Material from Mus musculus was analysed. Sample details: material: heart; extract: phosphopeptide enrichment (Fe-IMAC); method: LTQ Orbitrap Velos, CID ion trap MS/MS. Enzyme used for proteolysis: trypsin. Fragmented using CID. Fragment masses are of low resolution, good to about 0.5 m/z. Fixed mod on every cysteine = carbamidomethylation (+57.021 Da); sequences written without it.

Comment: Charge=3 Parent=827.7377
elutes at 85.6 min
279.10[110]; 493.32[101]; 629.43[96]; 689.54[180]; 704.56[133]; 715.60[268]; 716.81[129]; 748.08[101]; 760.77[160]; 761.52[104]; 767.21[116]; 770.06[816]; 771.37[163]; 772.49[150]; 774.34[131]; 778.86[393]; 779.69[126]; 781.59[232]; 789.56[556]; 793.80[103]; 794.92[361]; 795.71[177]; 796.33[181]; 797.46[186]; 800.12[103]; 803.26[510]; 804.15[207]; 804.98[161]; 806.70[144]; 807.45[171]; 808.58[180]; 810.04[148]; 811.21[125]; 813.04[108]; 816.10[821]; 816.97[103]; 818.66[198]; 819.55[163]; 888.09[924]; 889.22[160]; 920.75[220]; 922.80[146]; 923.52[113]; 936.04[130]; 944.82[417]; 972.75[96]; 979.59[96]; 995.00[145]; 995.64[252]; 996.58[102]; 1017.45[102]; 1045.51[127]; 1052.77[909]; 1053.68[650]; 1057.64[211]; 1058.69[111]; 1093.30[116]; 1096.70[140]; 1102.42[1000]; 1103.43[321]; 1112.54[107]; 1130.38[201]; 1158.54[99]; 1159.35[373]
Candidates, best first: {"[Formyl]-HLVDTISEEGDTVHLTSSISNAK": "80%"}
Measured neutral mass: 2480.191 Da
Peak identities:
1102.42	y21++
888.09	y17++
1052.77	b9+ or y20++
944.82	y18++
715.60	y14++
781.59	b14++
920.75	y9+
1057.64	y10+
689.54	b6-H2O+ or y7-NH3+
807.45	y8+
1058.69	y10+ M+1
493.32	b4+
629.43	y12++